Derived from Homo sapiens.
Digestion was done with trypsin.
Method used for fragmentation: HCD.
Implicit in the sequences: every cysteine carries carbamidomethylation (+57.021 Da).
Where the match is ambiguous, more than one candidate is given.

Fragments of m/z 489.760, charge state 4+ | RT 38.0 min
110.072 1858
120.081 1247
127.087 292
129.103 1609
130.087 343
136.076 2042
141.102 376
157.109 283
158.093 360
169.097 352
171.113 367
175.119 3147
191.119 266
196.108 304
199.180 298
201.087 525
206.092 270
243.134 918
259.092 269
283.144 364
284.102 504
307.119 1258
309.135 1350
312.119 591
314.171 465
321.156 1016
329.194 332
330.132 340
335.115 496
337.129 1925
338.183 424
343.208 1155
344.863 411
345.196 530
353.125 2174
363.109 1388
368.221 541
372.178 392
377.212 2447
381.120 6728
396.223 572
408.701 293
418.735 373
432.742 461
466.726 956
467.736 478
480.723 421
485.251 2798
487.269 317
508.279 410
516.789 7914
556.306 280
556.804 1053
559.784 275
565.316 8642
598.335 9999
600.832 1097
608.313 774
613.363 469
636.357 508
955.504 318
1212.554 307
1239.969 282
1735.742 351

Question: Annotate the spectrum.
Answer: 175.119 -> y1, 343.208 -> y3, 368.221 -> y6++, 432.742 -> y7++, 516.789 -> y9++, 344.863 -> y9+++, 565.316 -> y10++, 377.212 -> y10+++, 600.832 -> y11++, 201.087 -> b2, 314.171 -> b3, 157.109 -> y1-H2O, 158.093 -> y1-NH3, 508.279 -> y9-NH3++, 556.804 -> y10-NH3++, 141.102 -> int. AP-CO, 169.097 -> int. AP, 243.134 -> int. LE, 259.092 -> int. EE, 312.119 -> int. EEA-H2O, 330.132 -> int. EEA, 372.178 -> int. LEE, 110.072 -> Imm-H, 345.196 -> y9+++ M+1

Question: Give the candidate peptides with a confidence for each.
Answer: EALLEEAAPPAEVHRPAR
Probability: 90%

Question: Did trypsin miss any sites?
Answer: No missed sites.